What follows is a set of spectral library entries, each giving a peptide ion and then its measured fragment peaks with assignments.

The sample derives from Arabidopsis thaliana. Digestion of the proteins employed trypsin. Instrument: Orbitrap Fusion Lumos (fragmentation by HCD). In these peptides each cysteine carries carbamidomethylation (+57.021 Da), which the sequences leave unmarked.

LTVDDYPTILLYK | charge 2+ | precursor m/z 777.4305
136.076 23 Y immonium
147.113 10 y1
157.134 35
159.092 9
169.134 17
173.129 32
175.119 39
178.358 9
183.113 9
183.149 13
185.129 59
187.144 23 a2
197.129 31 b2-H2O
199.108 14
201.124 30
211.145 9
215.139 30 b2
227.103 26
242.151 9
286.141 39
287.138 13
294.182 10
310.177 9 y2
312.192 16
330.131 9
340.188 11
357.178 25
361.185 15
372.168 13
405.162 29
470.262 16
478.254 14
501.211 9
508.253 25
518.247 10
520.797 11
527.787 9
534.796 29
570.331 9
582.303 14
584.331 13
591.336 10
626.315 27
626.859 11
627.339 9
646.307 13
671.316 29
799.375 24
811.379 10
829.452 10
847.529 30 y7
900.423 78
910.443 9
971.461 90
1010.590 11 y8
1084.545 48
1125.616 11 y9
1127.537 9
1167.650 16
1199.568 26
1240.641 21 y10
1256.587 100
1339.698 10 y11
1369.671 23
Confidence: very high, 99%